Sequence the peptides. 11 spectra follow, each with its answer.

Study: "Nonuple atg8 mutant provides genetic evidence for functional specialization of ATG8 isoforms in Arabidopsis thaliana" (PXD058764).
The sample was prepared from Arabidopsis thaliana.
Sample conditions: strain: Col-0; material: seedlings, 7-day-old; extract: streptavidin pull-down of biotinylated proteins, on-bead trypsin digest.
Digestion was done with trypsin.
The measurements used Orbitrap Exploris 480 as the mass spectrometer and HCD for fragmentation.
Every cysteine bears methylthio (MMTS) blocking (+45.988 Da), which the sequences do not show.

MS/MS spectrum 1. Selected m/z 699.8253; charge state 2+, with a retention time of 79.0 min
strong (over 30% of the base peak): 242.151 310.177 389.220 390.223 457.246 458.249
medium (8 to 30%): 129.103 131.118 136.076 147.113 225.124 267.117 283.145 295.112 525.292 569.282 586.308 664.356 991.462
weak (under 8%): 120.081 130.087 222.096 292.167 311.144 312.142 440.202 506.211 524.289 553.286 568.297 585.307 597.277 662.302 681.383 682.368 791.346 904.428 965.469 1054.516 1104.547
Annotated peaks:
m/z 147.113: y1
m/z 506.211: y4
m/z 662.302: y6
m/z 791.346: y7
m/z 904.428: y8
m/z 991.462: y9
m/z 1104.547: y10
m/z 295.112: b2
m/z 129.103: y1-H2O
m/z 130.087: y1-NH3
m/z 267.117: a2
m/z 136.076: immonium Y
Best candidate: MYISLEGVDEDK
P(correct): 0.99
Alternative assignments: -
PTMs: none | Mass error: -1.7 ppm | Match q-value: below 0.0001

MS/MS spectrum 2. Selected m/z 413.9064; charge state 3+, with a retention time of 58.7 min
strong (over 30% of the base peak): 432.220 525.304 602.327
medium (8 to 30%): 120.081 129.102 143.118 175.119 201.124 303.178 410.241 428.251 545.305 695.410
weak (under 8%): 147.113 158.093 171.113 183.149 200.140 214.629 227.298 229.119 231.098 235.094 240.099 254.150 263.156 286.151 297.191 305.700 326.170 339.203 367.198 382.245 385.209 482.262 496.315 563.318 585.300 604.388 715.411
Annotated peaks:
m/z 175.119: y1
m/z 303.178: y2
m/z 432.220: y3
m/z 545.305: y4
m/z 602.327: y5
m/z 715.411: y6
m/z 200.140: b2
m/z 428.251: b4
m/z 214.629: b4^2
m/z 525.304: b5
m/z 263.156: b5^2
m/z 695.410: b7
m/z 158.093: y1-NH3
m/z 286.151: y2-NH3
m/z 585.300: y5-NH3
m/z 410.241: b4-H2O
m/z 254.150: b5-H2O^2
m/z 339.203: b7-H2O^2
m/z 143.118: int(LG-CO)
m/z 171.113: int(LG)
m/z 201.124: int(LD-CO)
m/z 229.119: int(LD)
m/z 326.170: int(LDP)
Best candidate: AKLDPLGLEQR
P(correct): 0.99
Alternative assignments: -
PTMs: none | Mass error: -0.7 ppm | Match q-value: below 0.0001

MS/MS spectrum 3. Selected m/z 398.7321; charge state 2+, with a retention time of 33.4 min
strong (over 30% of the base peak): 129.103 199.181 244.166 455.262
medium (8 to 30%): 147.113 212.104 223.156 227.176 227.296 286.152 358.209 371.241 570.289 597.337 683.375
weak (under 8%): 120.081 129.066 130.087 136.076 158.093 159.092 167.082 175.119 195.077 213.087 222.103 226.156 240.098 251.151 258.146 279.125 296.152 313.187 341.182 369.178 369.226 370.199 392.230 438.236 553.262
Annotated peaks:
m/z 147.113: y1
m/z 244.166: y2
m/z 358.209: y3
m/z 455.262: y4
m/z 570.289: y5
m/z 683.375: y6
m/z 227.176: b2
m/z 129.103: y1-H2O
m/z 130.087: y1-NH3
m/z 226.156: y2-H2O
m/z 341.182: y3-NH3
m/z 438.236: y4-NH3
m/z 553.262: y5-NH3
m/z 199.181: a2
m/z 212.104: int(PN)
m/z 213.087: int(DP)
Best candidate: ILDPNPK
P(correct): 0.99
Alternative assignments: -
PTMs: none | Mass error: +0.7 ppm | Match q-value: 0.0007

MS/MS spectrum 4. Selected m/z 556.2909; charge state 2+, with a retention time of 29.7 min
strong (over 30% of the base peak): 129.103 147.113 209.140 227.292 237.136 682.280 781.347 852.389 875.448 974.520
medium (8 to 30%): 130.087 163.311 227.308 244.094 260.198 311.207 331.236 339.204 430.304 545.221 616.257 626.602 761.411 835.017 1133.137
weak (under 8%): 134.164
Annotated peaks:
m/z 147.113: y1
m/z 260.198: y2
m/z 331.236: y3
m/z 430.304: y4
m/z 761.411: y7
m/z 875.448: y8
m/z 974.520: y9
m/z 237.136: b2
m/z 682.280: b6
m/z 781.347: b7
m/z 852.389: b8
m/z 129.103: y1-H2O
m/z 130.087: y1-NH3
m/z 209.140: a2
m/z 244.094: int(NE)
Best candidate: HVNESDVAIK
P(correct): 0.99
Alternative assignments: -
PTMs: none | Mass error: +0.3 ppm | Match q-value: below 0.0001

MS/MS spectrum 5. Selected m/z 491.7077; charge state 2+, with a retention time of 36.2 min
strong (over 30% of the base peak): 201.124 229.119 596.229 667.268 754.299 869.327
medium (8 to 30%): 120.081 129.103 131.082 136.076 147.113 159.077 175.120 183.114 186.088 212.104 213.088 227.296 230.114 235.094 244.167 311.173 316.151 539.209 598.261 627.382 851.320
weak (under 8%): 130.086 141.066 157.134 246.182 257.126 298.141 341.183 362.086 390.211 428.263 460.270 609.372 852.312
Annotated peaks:
m/z 175.120: y1
m/z 390.211: y3
m/z 539.209: y4
m/z 596.229: y5
m/z 667.268: y6
m/z 754.299: y7
m/z 869.327: y8
m/z 229.119: b2
m/z 316.151: b3
m/z 851.320: y8-H2O
m/z 298.141: b3-H2O
m/z 201.124: a2
m/z 131.082: int(SA-CO)
m/z 141.066: int(SA-H2O)
m/z 159.077: int(SA)
Best candidate: LDSAGCNTR
P(correct): 0.99
Alternative assignments: -
PTMs: only the fixed ones | Mass error: +0.0 ppm | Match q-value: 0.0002

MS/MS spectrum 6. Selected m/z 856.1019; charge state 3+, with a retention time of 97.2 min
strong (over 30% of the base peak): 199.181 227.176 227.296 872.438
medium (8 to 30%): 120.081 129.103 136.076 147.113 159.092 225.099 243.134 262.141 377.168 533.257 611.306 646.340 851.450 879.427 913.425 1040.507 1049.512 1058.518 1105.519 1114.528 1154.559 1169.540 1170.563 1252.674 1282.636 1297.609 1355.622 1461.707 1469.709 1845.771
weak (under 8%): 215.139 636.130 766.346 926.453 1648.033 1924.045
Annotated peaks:
m/z 147.113: y1
m/z 262.141: y2
m/z 377.168: y3
m/z 533.257: y5
m/z 646.340: y6
m/z 872.438: y8
m/z 1058.518: y9
m/z 1461.707: y12
m/z 1049.512: y18^2
m/z 1170.563: y20^2
m/z 227.176: b2
m/z 1252.674: b11
m/z 129.103: y1-H2O
m/z 1040.507: y9-H2O
m/z 1169.540: y10-NH3
m/z 1297.609: y11-NH3
m/z 1105.519: y19-NH3^2
m/z 199.181: a2
m/z 215.139: int(LE-CO)
m/z 225.099: int(SH)
m/z 243.134: int(LE)
m/z 611.306: int(PELGVD)
m/z 120.081: immonium F
m/z 159.092: immonium W
Best candidate: ILLENGQSHLFQQWPELGVDDK
P(correct): 0.99
Alternative assignments: -
PTMs: none | Mass error: -1.0 ppm | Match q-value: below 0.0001

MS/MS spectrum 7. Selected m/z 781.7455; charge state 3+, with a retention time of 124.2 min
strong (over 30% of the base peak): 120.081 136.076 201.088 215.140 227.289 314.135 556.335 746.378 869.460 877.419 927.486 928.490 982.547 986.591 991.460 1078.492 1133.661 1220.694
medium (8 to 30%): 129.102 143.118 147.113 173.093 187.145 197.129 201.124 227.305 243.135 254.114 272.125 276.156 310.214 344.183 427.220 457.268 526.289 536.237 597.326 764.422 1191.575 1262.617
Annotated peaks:
m/z 147.113: y1
m/z 276.156: y2
m/z 536.237: y4
m/z 746.378: y6
m/z 877.419: y7
m/z 991.460: y8
m/z 1078.492: y9
m/z 1191.575: y10
m/z 1262.617: y11
m/z 215.140: b2
m/z 457.268: b4
m/z 556.335: b5
m/z 869.460: b8
m/z 982.547: b9
m/z 129.102: y1-H2O
m/z 197.129: b2-H2O
m/z 310.214: b3-H2O
m/z 187.145: a2
m/z 201.124: int(LS)
m/z 243.135: int(LE)
m/z 314.135: int(PTD)
m/z 344.183: int(TLE)
m/z 427.220: int(EVPT)
m/z 526.289: int(PTDLV)
m/z 597.326: int(PTDLVA)
Best candidate: ITLEVPTDLVALSNMPIMEEK
P(correct): 0.99
Alternative assignments: -
PTMs: none | Mass error: +1.4 ppm | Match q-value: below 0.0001

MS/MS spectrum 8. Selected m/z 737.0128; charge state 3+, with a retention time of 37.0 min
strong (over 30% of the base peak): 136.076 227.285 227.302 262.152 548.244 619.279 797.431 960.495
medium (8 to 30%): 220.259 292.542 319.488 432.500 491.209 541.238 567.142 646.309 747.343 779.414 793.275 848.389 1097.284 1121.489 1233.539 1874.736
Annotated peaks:
m/z 262.152: y2
m/z 548.244: y6
m/z 619.279: y7
m/z 747.343: y8
m/z 848.389: y9
m/z 1121.489: y12
m/z 797.431: b8
m/z 960.495: b9
m/z 779.414: b8-H2O
m/z 136.076: immonium Y
Best candidate: RPAVASNTYQSDATQAGGGDSR
P(correct): 0.90
Alternative assignments: -
PTMs: none | Mass error: +0.5 ppm | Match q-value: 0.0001

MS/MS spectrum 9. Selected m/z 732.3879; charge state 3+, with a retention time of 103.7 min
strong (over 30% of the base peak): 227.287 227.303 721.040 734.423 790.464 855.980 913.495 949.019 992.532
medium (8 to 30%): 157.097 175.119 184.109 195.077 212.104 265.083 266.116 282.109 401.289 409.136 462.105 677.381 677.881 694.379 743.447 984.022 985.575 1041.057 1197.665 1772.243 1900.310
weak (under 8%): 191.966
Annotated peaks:
m/z 175.119: y1
m/z 401.289: y3
m/z 743.447: y6
m/z 985.575: y8
m/z 1197.665: y10
m/z 677.381: y11^2
m/z 790.464: y13^2
m/z 855.980: y14^2
m/z 913.495: y15^2
m/z 949.019: y16^2
m/z 992.532: y17^2
m/z 1041.057: y18^2
m/z 694.379: y18^3
m/z 212.104: b2
m/z 984.022: y17-NH3^2
m/z 195.077: b2-NH3
m/z 282.109: b3-NH3
m/z 184.109: a2
m/z 677.881: y11^2+i
Best candidate: NPSADMLLRPDELNLDLIR
P(correct): 0.99
Alternative assignments: -
PTMs: none | Mass error: +0.1 ppm | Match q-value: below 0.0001

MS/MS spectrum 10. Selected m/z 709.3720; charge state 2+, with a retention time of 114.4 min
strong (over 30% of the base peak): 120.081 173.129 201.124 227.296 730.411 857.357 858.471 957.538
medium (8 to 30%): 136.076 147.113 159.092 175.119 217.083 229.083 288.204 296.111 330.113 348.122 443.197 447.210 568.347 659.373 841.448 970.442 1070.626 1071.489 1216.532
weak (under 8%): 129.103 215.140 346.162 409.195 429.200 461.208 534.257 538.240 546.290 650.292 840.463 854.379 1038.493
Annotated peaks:
m/z 175.119: y1
m/z 288.204: y2
m/z 546.290: y4
m/z 659.373: y5
m/z 730.411: y6
m/z 858.471: y7
m/z 957.538: y8
m/z 1070.626: y9
m/z 217.083: b2
m/z 348.122: b3
m/z 461.208: b4
m/z 840.463: y7-H2O
m/z 841.448: y7-NH3
m/z 330.113: b3-H2O
m/z 443.197: b4-H2O
Best candidate: ESMLVQALEELR
P(correct): 0.99
Alternative assignments: -
PTMs: none | Mass error: +0.8 ppm | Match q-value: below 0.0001

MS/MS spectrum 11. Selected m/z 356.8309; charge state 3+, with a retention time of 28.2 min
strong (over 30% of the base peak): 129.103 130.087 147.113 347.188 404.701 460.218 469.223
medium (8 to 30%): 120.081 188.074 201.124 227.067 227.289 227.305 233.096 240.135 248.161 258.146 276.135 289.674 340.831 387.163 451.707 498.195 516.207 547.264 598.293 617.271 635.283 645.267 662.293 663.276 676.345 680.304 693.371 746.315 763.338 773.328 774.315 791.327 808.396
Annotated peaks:
m/z 147.113: y1
m/z 289.674: y4^2
m/z 693.371: y5
m/z 347.188: y5^2
m/z 808.396: y6
m/z 404.701: y6^2
m/z 469.223: y7^2
m/z 129.103: y1-H2O
m/z 130.087: y1-NH3
m/z 258.146: y2-NH3
m/z 676.345: y5-NH3
m/z 460.218: y7-H2O^2
m/z 233.096: a2
m/z 276.135: int(FQ)
m/z 387.163: int(DDR)
m/z 516.207: int(EDDR)
m/z 547.264: int(DRFQ)
m/z 120.081: immonium F
Best candidate: MEDDRFQK
P(correct): 0.99
Alternative assignments: -
PTMs: none | Mass error: +0.3 ppm | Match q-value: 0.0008